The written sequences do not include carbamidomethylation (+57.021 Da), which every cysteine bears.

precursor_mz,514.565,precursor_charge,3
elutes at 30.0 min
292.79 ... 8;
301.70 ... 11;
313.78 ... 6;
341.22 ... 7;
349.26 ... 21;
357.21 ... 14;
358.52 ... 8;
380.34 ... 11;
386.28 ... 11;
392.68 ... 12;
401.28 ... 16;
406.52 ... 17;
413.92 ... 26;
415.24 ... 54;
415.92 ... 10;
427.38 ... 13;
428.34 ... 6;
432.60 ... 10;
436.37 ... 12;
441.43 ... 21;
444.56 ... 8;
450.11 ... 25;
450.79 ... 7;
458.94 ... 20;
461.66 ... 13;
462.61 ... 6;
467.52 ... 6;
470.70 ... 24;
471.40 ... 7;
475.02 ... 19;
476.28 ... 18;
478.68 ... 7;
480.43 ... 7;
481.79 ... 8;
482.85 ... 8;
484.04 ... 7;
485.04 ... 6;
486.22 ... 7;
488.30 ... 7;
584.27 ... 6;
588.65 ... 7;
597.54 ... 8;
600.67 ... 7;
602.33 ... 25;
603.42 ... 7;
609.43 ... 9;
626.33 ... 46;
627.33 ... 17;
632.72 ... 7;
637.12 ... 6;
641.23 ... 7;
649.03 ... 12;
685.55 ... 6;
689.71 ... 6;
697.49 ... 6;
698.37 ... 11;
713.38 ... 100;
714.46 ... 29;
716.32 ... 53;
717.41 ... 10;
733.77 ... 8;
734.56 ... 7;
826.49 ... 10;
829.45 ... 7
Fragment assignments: [(349.26, "y3"), (626.33, "y5"), (713.38, "y6"), (357.21, "y6^2"), (826.49, "y7"), (413.92, "y7^2"), (470.70, "y8^2"), (386.28, "b3"), (602.33, "b5"), (301.70, "b5^2"), (716.32, "b6"), (829.45, "b7"), (415.24, "b7^2"), (458.94, "b8^2"), (597.54, "b10^2"), (584.27, "b5-18"), (698.37, "b12^2 or b6-18"), (603.42, "b5+i"), (627.33, "y5+i"), (714.46, "y6+i"), (717.41, "b6+i")]
Plausible peptides:
1. RDNN(+0.98)TNLSNYSDK - 65%
2. RDN(+0.98)NTNLSNYSDK - 30%
Same sequence; the site is what is uncertain.
Protein match: Uncharacterized protein (mhp493, Q600G2) | Protein positions: 1415-1427 | Protein's organism: Mesomycoplasma hyopneumoniae

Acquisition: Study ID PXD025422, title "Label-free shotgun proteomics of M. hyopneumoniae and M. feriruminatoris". The study covers Mesomycoplasma hyopneumoniae 232 and Mycoplasma feriruminatoris. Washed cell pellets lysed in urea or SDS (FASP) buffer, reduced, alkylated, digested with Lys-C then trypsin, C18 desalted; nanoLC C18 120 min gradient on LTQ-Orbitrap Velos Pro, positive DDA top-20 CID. Conditions of this sample: strain: 232; material: cells; medium: Hayflick medium without glucose with 0.5% sodium pyruvate; time: 48 h growth. Proteins were proteolysed with trypsin. Recorded with CID fragmentation (instrument: LTQ Orbitrap Velos). Fragments were measured at unit resolution, so match them within 0.5 m/z.